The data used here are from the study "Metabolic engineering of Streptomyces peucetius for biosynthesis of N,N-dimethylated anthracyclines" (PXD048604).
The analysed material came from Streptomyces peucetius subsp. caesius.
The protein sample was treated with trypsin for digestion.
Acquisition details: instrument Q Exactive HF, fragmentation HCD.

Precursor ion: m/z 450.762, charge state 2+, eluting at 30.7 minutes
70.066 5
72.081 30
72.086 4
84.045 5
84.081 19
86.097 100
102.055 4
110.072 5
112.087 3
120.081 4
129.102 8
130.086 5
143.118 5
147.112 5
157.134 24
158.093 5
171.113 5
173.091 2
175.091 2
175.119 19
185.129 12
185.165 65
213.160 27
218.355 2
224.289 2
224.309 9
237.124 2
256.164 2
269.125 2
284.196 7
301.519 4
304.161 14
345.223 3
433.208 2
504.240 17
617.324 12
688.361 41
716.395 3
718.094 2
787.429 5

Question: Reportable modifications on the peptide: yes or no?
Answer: Negative.

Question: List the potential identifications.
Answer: LVALAEER
Chance of being right: 99%
Other possibilities: none in contention

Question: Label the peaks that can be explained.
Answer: {"175.119": "y1", "304.161": "y2", "433.208": "y3", "504.240": "y4", "617.324": "y5", "688.361": "y6", "787.429": "y7", "213.160": "b2", "284.196": "b3", "158.093": "y1-NH3", "185.165": "a2", "143.118": "int VA-CO", "157.134": "int AL-CO", "171.113": "int VA", "185.129": "int AL", "256.164": "int ALA", "72.081": "Imm-V", "84.045": "Imm-E-H2O", "86.097": "Imm-L/I", "102.055": "Imm-E", "112.087": "Imm-R-NH3"}

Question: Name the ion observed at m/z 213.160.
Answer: Ion: b2. m/z: 213.160. Corresponds to the first 2 residues (LV), charge 1+.

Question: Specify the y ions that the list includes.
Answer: y1, y2, y3, y4, y5, y6 and y7.

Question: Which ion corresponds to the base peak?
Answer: The peak at m/z 86.097 is Imm-L/I: the immonium ion of leucine or isoleucine.